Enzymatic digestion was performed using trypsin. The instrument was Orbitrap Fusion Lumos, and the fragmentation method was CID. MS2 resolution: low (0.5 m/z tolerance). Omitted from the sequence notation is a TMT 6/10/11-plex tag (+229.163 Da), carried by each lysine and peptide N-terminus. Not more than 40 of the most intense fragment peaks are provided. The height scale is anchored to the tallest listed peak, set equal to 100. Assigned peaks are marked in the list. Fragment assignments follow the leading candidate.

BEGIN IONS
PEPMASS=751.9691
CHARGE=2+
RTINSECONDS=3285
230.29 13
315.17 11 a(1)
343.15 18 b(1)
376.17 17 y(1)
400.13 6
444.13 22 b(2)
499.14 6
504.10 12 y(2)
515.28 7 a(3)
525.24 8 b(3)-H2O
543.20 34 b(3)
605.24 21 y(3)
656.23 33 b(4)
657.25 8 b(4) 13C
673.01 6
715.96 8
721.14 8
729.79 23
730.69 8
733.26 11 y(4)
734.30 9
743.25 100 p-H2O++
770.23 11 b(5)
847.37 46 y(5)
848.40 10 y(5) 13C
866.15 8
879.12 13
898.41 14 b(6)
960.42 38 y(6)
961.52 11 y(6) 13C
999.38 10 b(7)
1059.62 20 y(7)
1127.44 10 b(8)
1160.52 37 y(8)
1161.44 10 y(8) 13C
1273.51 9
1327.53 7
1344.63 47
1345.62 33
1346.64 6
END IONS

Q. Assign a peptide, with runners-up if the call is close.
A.
1) LTVINQTQK	secure, 99%

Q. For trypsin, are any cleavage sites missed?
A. None were missed.

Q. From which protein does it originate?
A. Large ribosomal subunit protein uL29 (RPL35, P42766), residues 58 to 66.

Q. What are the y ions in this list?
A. y1, y2, y3, y4, y5, y6, y7 and y8.

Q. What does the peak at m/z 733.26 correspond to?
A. The signal at m/z 733.26 corresponds to y(4), namely the last 4 residues (QTQK), charge 1+.